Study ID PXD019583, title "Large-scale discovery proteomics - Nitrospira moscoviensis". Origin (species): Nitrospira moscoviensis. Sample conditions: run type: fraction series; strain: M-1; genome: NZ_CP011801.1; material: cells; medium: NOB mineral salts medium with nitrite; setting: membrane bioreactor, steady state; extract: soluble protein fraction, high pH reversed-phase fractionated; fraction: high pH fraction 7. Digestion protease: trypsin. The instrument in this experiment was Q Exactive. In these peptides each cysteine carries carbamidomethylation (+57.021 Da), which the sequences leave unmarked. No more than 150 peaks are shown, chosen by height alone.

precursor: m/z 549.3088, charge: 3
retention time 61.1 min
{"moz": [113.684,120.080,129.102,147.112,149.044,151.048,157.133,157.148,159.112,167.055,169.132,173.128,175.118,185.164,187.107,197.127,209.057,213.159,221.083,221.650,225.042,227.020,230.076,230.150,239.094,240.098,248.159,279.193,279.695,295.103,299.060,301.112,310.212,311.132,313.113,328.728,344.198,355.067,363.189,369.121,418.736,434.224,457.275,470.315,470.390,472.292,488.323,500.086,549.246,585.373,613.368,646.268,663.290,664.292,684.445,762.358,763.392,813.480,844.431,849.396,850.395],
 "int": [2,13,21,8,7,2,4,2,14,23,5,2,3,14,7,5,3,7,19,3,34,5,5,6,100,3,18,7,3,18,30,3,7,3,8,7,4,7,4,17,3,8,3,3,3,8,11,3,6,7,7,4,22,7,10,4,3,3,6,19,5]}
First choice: VLKFPVISVNDADTK (confidence 99%)
Chemical formula: C75H124N18O23
Matched intensity: 36%
Order not shown by the fragments: V1-L2, K3-F4, N10-D11
Marked peaks:
m/z 120.080: imm. F
m/z 129.102: y1-H2O
m/z 147.112: y1
m/z 185.164: a2
m/z 213.159: b2
m/z 230.150: y2-H2O
m/z 248.159: y2
m/z 301.112: int(NDA)
m/z 310.212: int(PVI)
m/z 344.198: int(FPV)
m/z 363.189: y3
m/z 434.224: y4
m/z 470.315: b4-H2O
m/z 472.292: int(KFPV)
m/z 488.323: b4
m/z 585.373: b5
m/z 646.268: y6-NH3
m/z 663.290: y6
m/z 664.292: y6 iso1
m/z 684.445: b6
m/z 762.358: y7
m/z 849.396: y8
m/z 850.395: y8 iso1